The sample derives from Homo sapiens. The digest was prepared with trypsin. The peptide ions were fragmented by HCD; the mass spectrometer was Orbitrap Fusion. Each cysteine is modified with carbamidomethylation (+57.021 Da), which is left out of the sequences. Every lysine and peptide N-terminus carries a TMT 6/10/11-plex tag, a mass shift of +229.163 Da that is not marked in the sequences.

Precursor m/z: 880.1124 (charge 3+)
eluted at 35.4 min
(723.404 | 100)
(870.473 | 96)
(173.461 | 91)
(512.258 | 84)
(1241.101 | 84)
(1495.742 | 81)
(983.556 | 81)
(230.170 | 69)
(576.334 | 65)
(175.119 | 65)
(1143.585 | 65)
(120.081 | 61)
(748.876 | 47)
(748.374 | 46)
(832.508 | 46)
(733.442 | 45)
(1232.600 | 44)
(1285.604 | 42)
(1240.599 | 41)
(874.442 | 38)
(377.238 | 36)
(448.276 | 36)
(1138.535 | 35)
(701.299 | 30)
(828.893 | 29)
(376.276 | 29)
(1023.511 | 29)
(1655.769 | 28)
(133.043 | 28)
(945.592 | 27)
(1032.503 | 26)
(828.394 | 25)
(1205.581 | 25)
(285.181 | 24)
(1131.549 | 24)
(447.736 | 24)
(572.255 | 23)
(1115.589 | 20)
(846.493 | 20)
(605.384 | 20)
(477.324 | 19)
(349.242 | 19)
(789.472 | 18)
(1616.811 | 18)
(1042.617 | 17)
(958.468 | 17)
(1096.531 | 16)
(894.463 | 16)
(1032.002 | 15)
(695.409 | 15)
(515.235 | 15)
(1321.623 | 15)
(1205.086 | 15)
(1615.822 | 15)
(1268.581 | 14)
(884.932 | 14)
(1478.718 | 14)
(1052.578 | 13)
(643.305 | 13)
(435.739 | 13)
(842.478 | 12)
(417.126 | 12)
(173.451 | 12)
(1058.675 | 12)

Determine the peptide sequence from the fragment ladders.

The precursor appears at m/z 880.1124 with charge 3+; its neutral mass is 2637.315 Da.

Take water plus a proton (19.018) as the start and read the y series from the C-terminus:
y1 175.119: +156.101 = R
y 894.463: +719.344 = an open gap
y 1023.511: +129.048 = E
y 1138.535: +115.024 = D
y 1285.604: +147.069 = F
y 1495.742: +210.138 = tentatively L/I + P, order unknown
y 1655.769: +160.027 = C(+57.02)
Spacing between the final y ion and MH+: 982.55 = an open gap

The b ions, taken from the N-terminus, build up from a proton (1.007):
b1 377.238: +376.231 = F with the terminal +229.16
b2 448.276: +71.038 = A
b3 576.334: +128.058 = Q
b4 723.404: +147.070 = F
b5 870.473: +147.069 = F
b6 983.556: +113.083 = L/I
b7 1143.585: +160.029 = C(+57.02)
b 1615.822: +472.237 = an open gap

Partial sequence: FAQFFLC[210.138 Da]FDE[719.344 Da]R. Any L could be I.

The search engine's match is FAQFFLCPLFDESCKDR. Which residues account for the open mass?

PL weighs 210.137, for the gap of 210.138.
SC[Carbamidomethyl]K[TMT6plex]D weighs 719.348, for the gap of 719.344.
Its calculated mass is 2637.313 Da, and the precursor gives 2637.315.

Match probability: 0.99
Labelled peaks:
imm. F: 120.08
imm. C(cam): 133.04
y1: 175.12
cleaved tag: 230.17
a1: 349.24
b1: 377.24
y5 2+: 447.74
b2: 448.28
y6 2+: 512.26
b3: 576.33
y8 2+: 643.31
a4: 695.41
b4: 723.40
y10 2+: 748.37
y10 2+ M+1: 748.88
y11 2+: 828.39
y11 2+ M+1: 828.89
a5: 842.48
b5: 870.47
precursor-NH3 3+: 874.44
y12 2+: 884.93
y5: 894.46
y13 2+: 958.47
b6: 983.56
y6: 1023.51
y14 2+: 1032.00
y14 2+ M+1: 1032.50
a7: 1115.59
y16 2+: 1131.55
y7: 1138.54
b7: 1143.59
b16 2+: 1232.60
y8-NH3: 1268.58
y8: 1285.60
y10-NH3: 1478.72
y10: 1495.74
b11: 1615.82
y11: 1655.77